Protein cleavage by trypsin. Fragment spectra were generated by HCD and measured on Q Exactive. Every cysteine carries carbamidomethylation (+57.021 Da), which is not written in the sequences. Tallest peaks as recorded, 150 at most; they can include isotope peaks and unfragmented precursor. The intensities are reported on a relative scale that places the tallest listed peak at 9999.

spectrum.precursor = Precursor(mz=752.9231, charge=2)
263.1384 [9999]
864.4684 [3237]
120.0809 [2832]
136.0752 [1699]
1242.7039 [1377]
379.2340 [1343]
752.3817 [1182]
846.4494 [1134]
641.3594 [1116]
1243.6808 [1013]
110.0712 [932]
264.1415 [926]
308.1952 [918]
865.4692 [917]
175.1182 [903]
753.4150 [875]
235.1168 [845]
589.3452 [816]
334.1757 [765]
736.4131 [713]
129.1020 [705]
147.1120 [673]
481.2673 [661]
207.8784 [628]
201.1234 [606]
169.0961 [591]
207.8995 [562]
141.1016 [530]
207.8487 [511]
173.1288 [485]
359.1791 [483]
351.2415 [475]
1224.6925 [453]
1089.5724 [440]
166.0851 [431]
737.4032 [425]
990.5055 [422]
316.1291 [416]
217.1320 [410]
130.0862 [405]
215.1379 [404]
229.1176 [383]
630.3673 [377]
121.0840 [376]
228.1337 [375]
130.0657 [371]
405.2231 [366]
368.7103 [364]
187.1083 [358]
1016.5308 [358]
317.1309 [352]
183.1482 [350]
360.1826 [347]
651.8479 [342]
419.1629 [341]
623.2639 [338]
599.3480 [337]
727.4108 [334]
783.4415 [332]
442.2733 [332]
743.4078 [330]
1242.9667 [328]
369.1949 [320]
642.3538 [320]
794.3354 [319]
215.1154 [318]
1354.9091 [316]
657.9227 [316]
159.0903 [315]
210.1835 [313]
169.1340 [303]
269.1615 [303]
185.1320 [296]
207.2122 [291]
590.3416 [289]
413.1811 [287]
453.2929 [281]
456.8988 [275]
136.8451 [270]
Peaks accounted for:
166.0851 y1 +F
263.1384 y2 +P
334.1757 y3 +A
641.3594 y6 +PPL
235.1168 b2 +HP
405.2231 b4 +GI
589.3452 b6 +LA
736.4131 b7 +F
368.7103 b7^2+
864.4684 b8 +Q
481.2673 b9^2+ +P
1242.7039 b12 +PLA
846.4494 b8-H2O
1224.6925 b12-H2O
141.1016 int. AP-CO
169.0961 int. AP
308.1952 int. PPL
379.2340 int. PPLA
110.0712 immonium H
120.0809 immonium F
121.0840 immonium F isotope
264.1415 y2 isotope
865.4692 b8 isotope
Call: HPGILAFQPPLAPF (confidence 99%)
Elemental formula: C75H109N17O16 | Theoretical neutral mass: 1503.8238 Da | Error: +5.2 ppm | Explained intensity: 56% | Backbone bonds with an ion: 9 of 13 | Measured neutral mass: 1503.832 Da | Residues whose order the peaks leave open: H1-P2, G3-I4, L5-A6, P10-L11